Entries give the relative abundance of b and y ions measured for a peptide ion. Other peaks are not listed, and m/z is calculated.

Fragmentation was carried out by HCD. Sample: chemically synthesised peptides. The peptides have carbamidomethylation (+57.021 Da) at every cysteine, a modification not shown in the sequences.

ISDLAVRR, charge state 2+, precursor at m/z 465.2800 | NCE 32
175.1190; 850 <y1>
201.1234; 200 <b2>
251.1664; 40 <y4++>
307.7085; 1000 <y5++>
316.1503; 180 <b3>
365.2219; 170 <y6++>
408.7379; 440 <y7++>
430.2885; 40 <y3>
500.2715; 60 <b5>
501.3256; 130 <y4>
614.4097; 90 <y5>
729.4366; 130 <y6>
755.4410; 140 <b7>
816.4686; 240 <y7>

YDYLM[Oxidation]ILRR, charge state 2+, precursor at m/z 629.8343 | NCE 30
175.1190; 280 <y1>
279.0975; 140 <b2>
409.2575; 20 <y6++>
442.1609; 160 <b3>
444.3041; 40 <y3>
490.7891; 1000 <y7++>
548.3026; 20 <y8++>
557.3882; 50 <y4>
702.2803; 30 <b5>
704.4236; 20 <y5>
1084.5496; 120 <b8>

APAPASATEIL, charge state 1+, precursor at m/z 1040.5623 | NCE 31
169.0972; 660 <b2>
240.1343; 570 <b3>
245.1860; 110 <y2>
337.1870; 840 <b4>
408.2242; 740 <b5>
495.2562; 480 <b6>
546.3134; 100 <y5>
566.2933; 630 <b7>
667.3409; 260 <b8>
796.3835; 840 <b9>
801.4352; 1000 <y8>
909.4677; 660 <b10>
969.5251; 150 <y10>

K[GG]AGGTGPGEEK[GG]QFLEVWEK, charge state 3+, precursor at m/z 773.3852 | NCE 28
147.1128; 340 <y1>
276.1554; 370 <y2>
314.1823; 540 <b2>
371.2037; 260 <b3>
428.2252; 90 <b4>
435.2092; 60 <b9++>
462.2347; 850 <y3>
529.2729; 240 <b5>
561.3031; 520 <y4>
586.2944; 330 <b6>
620.7994; 350 <b11++>
660.8510; 300 <y9++>
684.8287; 200 <b12++>
690.3457; 530 <y5>
725.3723; 100 <y10++>
740.3686; 180 <b8>
758.3630; 160 <b13++>
803.4298; 710 <y6>
814.9050; 180 <b14++>
866.9307; 420 <y13++>
869.4112; 270 <b9>
879.4263; 160 <b15++>
895.4414; 370 <y14++>
928.9605; 220 <b16++>
945.9653; 240 <y15++>
950.4982; 1000 <y7>
974.4760; 150 <y16++>
998.4537; 390 <b10>
1002.9867; 780 <y17++>
1038.5052; 260 <y18++>
1078.5568; 670 <y8>
1086.5215; 60 <b18++>
1240.5917; 80 <b11>
1320.6947; 120 <y9>
1449.7373; 80 <y10>